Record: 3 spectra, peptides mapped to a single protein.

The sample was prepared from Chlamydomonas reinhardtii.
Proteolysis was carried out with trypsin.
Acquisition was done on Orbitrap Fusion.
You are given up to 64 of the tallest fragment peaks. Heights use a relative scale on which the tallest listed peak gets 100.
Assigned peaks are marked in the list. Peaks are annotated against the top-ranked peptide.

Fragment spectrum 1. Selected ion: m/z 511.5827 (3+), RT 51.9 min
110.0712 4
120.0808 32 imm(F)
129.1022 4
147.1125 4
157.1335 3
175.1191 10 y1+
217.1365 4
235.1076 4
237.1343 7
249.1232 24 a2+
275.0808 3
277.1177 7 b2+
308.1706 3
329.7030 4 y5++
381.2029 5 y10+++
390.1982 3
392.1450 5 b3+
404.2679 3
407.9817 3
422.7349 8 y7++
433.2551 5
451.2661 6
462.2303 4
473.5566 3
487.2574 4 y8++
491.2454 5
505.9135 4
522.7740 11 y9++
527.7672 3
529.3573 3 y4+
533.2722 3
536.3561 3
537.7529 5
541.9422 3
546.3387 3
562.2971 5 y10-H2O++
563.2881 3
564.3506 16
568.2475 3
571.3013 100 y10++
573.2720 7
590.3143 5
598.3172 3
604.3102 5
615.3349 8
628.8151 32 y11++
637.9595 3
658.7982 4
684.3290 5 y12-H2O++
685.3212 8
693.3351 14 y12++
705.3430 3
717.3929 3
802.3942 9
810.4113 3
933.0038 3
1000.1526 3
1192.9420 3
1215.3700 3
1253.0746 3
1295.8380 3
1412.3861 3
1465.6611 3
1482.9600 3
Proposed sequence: FEDPAEGEEVVRR
Conf.: secure

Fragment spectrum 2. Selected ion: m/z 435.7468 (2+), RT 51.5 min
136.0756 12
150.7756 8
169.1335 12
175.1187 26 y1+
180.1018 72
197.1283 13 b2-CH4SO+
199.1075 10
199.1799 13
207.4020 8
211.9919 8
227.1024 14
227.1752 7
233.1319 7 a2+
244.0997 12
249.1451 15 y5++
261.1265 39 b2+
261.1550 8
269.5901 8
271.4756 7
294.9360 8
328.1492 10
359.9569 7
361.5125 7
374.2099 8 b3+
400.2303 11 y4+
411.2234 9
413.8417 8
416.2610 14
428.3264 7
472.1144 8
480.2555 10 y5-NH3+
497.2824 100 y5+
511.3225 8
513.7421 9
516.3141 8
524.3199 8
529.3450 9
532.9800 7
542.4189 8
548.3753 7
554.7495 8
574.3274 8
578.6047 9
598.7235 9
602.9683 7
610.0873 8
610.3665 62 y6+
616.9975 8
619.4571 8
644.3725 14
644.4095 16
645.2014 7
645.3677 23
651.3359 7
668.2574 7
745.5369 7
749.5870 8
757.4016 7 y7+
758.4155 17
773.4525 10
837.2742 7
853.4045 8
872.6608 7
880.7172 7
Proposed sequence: LM(ox)LPPGAR
Conf.: secure
Probable second peptide in the scan: LNDLIAGR [z=2] - y4+ 416.2610, y5+ 529.3450, y6+ 644.3725, y7+ 758.4155

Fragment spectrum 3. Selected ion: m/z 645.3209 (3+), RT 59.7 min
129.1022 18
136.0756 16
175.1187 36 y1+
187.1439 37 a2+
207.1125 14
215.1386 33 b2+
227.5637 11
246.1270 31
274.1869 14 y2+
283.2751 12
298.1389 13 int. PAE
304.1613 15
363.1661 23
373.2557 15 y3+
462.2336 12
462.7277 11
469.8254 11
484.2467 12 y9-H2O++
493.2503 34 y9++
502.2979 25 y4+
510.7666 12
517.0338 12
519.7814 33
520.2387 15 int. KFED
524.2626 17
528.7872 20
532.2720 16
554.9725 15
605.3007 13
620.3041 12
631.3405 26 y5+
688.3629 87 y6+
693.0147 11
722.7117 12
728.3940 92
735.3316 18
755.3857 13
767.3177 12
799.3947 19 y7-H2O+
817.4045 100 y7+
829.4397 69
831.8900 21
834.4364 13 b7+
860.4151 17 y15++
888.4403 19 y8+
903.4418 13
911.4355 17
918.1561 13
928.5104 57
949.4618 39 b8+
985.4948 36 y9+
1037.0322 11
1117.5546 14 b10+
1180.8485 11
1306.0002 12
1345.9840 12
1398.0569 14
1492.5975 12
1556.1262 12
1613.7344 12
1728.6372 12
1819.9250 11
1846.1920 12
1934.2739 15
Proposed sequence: LTSQKFEDPAEGEEVVR
Conf.: secure

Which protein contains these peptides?
H(+)-transporting two-sector ATPase (CHLRE_10g461050v5, A8I164).

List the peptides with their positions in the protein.
LMLPPGAR (159-166), LTSQKFEDPAEGEEVVR (578-594), FEDPAEGEEVVRR (583-595).

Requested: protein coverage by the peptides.
26 of the 616 residues, or 4%.